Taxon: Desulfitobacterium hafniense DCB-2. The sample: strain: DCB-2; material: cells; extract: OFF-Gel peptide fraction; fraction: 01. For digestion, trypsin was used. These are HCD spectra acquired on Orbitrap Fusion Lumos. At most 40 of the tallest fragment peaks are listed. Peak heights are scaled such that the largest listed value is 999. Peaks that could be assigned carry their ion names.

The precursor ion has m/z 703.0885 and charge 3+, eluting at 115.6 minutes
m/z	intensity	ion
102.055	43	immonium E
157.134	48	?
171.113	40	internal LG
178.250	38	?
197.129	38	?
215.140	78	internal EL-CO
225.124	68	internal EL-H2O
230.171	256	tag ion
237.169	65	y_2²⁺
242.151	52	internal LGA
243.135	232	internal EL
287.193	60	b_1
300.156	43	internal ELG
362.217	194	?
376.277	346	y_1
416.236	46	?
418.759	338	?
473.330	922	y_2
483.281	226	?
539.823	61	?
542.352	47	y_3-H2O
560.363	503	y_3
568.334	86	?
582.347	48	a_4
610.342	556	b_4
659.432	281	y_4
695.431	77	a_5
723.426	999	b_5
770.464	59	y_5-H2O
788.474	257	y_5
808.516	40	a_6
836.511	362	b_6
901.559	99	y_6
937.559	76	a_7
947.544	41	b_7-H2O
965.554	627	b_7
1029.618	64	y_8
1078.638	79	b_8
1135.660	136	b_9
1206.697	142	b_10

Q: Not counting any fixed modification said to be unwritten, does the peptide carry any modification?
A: Yep: a TMT 6/10/11-plex tag on the N-terminus and a TMT 6/10/11-plex tag on K16.

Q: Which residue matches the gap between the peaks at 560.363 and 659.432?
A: The residue mass of valine (V) is 99.068, which matches the gap of 99.069.

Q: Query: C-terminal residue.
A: Lysine (K).

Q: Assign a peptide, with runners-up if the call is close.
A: [TMT6plex]-GPPELLELGAIEVSPK[TMT6plex] [very high, 99%]

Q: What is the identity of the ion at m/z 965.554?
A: The ion b_7 accounts for m/z 965.554: the first 7 residues (GPPELLE), charge 1+.

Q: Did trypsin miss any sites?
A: No missed sites.